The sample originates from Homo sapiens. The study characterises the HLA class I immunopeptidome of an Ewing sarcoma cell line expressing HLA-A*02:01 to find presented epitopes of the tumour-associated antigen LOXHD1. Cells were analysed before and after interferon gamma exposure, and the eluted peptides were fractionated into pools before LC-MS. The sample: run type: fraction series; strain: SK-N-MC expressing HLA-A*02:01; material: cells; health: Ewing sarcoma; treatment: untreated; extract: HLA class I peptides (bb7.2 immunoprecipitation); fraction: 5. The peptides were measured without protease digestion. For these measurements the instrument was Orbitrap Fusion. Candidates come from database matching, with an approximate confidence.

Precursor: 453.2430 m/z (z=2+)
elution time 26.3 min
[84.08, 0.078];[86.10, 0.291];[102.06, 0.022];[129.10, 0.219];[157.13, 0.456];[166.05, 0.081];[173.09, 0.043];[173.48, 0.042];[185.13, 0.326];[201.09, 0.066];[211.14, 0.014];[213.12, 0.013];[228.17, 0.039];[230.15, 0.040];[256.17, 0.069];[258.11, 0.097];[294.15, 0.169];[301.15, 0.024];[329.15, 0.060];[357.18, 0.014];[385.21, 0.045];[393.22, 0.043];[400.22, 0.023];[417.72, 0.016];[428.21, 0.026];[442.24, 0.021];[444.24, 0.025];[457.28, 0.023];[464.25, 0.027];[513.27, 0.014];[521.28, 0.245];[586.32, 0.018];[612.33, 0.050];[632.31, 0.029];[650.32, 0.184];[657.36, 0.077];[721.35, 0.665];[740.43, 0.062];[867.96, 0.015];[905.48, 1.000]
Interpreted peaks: 84.08 is imm(K-NH3), 86.10 is imm(L/I), 102.06 is imm(E), 157.13 is a2, 166.05 is y1, 173.09 is int AE-CO, 185.13 is b2, 201.09 is int AE, 228.17 is a3, 230.15 is y2-CH4SO, 256.17 is b3, 258.11 is int AEG, 294.15 is y2, 329.15 is int AEGA, 357.18 is int EGAV, 385.21 is b4, 393.22 is y3, 417.72 is y8(2+), 444.24 is precursor-H2O(2+), 457.28 is y5-CH4SO, 464.25 is y4, 513.27 is b6, 521.28 is y5, 586.32 is y6-CH4SO, 612.33 is b7, 632.31 is y6-H2O, 650.32 is y6, 657.36 is y7-CH4SO, 721.35 is y7, 740.43 is b8, 905.48 is precursor
Rank 1: ALAEGAVKM(+15.99)
Conf.: 99%
Mods: oxidation on M9 | Molecular formula: C38H68N10O13S | Calculated mass: 904.4688 Da | Precursor error: +2.9 ppm | Share of listed intensity explained: 92% | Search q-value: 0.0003 | Protein: Pyrroline-5-carboxylate reductase 3 (PYCR3, Q53H96) | Organism: Homo sapiens | Precursor neutral mass: 904.471 Da